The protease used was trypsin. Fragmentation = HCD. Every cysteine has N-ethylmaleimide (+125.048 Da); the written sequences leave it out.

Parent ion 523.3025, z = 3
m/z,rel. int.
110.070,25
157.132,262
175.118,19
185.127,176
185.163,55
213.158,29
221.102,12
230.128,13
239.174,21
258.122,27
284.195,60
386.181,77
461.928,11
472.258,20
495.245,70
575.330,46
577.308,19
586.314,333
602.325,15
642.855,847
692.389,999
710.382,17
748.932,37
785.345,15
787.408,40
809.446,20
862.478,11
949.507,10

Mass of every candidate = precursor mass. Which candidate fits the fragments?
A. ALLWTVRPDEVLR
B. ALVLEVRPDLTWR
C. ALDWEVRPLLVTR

The answer is B. Per candidate, the matched b and y ions number 4 for A, 10 for B and 4 for C.

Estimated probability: 99%
Peaks accounted for:
157.132 a2
175.118 y1
185.127 b2
185.163 internal-LV-CO
213.158 internal-LV
284.195 b3
461.928 y11+++
472.258 y7++
575.330 y4
577.308 y9-H2O++
586.314 y9++
642.855 y10++
692.389 y11++
748.932 y12++
787.408 y6